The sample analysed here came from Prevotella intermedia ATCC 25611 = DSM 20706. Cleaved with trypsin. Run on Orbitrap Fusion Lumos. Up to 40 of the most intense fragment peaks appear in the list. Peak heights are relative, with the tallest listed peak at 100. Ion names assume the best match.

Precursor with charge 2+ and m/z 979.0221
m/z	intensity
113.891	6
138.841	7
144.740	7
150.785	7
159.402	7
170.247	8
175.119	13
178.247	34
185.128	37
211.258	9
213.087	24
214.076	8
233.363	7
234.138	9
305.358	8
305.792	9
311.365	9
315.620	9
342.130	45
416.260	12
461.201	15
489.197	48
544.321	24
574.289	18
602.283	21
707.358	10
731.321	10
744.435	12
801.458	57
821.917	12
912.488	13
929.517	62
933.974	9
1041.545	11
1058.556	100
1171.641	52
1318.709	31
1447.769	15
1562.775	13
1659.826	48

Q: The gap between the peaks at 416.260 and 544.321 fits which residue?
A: The observed gap, 128.061, agrees with the residue mass of glutamine (Q), 128.059.

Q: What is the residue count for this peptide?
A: 17 residues in total.

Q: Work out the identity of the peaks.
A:
175.119  y1 +R
416.260  y3 +QL
544.321  y4 +Q
744.435  y6 +TV
801.458  y7 +G
929.517  y8 +Q
1058.556  y9 +E
1171.641  y10 +I
1318.709  y11 +F
1562.775  y13 +DE
1659.826  y14 +P
185.128  b2 +LA
912.488  y8-NH3
213.087  internal PD
342.130  internal PDE
489.197  internal PDEF
602.283  internal PDEFI
731.321  internal PDEFIE

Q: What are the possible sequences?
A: LALPDEFIEQGTVQQLR, near certain

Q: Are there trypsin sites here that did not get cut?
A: No.

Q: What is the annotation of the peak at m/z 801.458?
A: What appears at m/z 801.458 is y7, namely the last 7 residues (GTVQQLR), charge 1+.

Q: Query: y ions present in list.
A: y1, y3, y4, y6, y7, y8, y9, y10, y11, y13 and y14.

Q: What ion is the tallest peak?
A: m/z 1058.556, ion y9, the last 9 residues (EQGTVQQLR), charge 1+.